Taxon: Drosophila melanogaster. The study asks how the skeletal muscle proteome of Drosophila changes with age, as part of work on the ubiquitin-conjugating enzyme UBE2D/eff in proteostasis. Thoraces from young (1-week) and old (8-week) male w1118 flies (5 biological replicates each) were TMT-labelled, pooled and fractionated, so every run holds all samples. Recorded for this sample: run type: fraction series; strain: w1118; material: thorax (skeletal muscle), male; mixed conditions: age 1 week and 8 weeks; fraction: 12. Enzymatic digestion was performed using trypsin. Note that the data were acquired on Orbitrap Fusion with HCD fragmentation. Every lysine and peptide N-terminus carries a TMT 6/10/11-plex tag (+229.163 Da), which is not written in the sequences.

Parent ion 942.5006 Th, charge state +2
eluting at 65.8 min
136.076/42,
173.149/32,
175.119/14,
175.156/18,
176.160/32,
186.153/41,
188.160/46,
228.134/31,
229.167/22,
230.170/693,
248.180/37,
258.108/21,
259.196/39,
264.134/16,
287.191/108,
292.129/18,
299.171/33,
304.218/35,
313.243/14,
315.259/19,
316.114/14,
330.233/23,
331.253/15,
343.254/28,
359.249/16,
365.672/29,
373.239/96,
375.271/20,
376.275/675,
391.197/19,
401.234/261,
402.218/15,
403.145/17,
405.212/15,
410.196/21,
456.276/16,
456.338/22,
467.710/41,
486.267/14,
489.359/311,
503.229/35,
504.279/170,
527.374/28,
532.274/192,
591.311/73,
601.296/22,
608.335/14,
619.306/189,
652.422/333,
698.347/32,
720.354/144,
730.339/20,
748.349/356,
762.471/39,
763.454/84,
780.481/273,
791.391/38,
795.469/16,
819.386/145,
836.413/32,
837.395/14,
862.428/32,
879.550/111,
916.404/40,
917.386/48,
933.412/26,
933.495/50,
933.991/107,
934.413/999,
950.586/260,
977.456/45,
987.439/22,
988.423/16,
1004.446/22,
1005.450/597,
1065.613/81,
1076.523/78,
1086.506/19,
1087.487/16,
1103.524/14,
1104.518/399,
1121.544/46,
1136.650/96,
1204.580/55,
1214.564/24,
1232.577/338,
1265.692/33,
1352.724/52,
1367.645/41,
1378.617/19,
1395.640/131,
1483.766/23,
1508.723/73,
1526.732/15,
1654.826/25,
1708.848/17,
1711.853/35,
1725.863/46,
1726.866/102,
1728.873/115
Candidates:
* GNMSEADAVQYIK (confidence 99%)
Modified residues: only the fixed ones
Theoretical neutral mass: 1882.9864 Da
Share of listed intensity explained: 87%
Stretches of unproven order: none
Peak annotations:
136.076,imm. Y
228.134,int VQ
230.170,cleaved tag
258.108,int ADA
259.196,a1
264.134,int QY-28
287.191,b1
292.129,int QY
299.171,int AVQ
316.114,int EAD
359.249,y1-17
373.239,a2
376.275,y1
391.197,int VQY
401.234,b2
403.145,int SEAD
405.212,int QYI
489.359,y2
504.279,a3
532.274,b3
591.311,a4
601.296,b4-18
619.306,b4
652.422,y3
720.354,a5
730.339,b5-18
748.349,b5
762.471,y4-18
763.454,y4-17
780.481,y4
791.391,a6
819.386,b6
879.550,y5
916.404,b7-18
917.386,b7-17
933.495,precursor-18(2+)
933.991,precursor-17(2+)
934.413,b7
950.586,y6
977.456,a8
987.439,b8-18
988.423,b8-17
1005.450,b8
1065.613,y7
1076.523,a9
1086.506,b9-18
1087.487,b9-17
1104.518,b9
1136.650,y8
1204.580,a10
1214.564,b10-18
1232.577,b10
1265.692,y9
1352.724,y10
1367.645,a11
1378.617,b11-17
1395.640,b11
1483.766,y11
1508.723,b12